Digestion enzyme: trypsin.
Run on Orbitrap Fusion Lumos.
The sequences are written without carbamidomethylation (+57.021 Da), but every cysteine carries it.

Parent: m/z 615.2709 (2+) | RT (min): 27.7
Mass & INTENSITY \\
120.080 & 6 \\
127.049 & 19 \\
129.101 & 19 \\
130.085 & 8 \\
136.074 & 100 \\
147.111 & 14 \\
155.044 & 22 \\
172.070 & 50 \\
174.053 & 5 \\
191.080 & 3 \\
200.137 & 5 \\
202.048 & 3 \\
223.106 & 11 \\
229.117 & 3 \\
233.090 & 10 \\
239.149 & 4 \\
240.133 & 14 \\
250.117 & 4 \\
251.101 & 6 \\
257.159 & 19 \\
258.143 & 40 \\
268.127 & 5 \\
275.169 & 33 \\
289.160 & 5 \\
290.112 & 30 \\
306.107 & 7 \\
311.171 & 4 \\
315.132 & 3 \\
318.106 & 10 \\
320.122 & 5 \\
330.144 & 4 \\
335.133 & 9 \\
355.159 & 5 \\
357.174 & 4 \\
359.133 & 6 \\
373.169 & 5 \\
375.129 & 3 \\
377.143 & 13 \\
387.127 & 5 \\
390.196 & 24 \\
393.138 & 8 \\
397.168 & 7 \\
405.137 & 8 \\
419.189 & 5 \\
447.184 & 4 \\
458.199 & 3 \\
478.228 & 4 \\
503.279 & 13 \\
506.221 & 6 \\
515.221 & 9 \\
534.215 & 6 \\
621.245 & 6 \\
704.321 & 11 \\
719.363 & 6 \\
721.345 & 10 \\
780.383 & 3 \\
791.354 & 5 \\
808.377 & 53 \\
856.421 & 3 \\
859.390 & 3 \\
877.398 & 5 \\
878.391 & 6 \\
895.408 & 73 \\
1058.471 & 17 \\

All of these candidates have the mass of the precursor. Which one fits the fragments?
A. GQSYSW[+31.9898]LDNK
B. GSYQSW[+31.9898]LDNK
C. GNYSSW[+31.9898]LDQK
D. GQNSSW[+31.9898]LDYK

Result: C, GNYSSW[+31.9898]LDQK.

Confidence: high, 90%
Ion assignments:
* 129.101 = y1-18
* 130.085 = y1-17
* 136.074 = Imm-Y
* 147.111 = y1
* 155.044 = b2-17
* 172.070 = b2
* 223.106 = YS-28 internal
* 229.117 = LD internal
* 233.090 = YS-18 internal
* 251.101 = YS internal
* 257.159 = y2-18
* 258.143 = y2-17
* 275.169 = y2
* 306.107 = SW[+31.9898] internal
* 318.106 = b3-17
* 335.133 = b3
* 357.174 = LDQ internal
* 373.169 = y3-17
* 375.129 = SSW[+31.9898]-18 internal
* 390.196 = y3
* 393.138 = SSW[+31.9898] internal
* 405.137 = b4-17
* 419.189 = SW[+31.9898]L internal
* 447.184 = W[+31.9898]LD internal
* 503.279 = y4
* 506.221 = SSW[+31.9898]L internal
* 534.215 = SW[+31.9898]LD internal
* 704.321 = y5-17
* 721.345 = y5
* 791.354 = y6-17
* 808.377 = y6
* 877.398 = y7-18
* 878.391 = y7-17
* 895.408 = y7
* 1058.471 = y8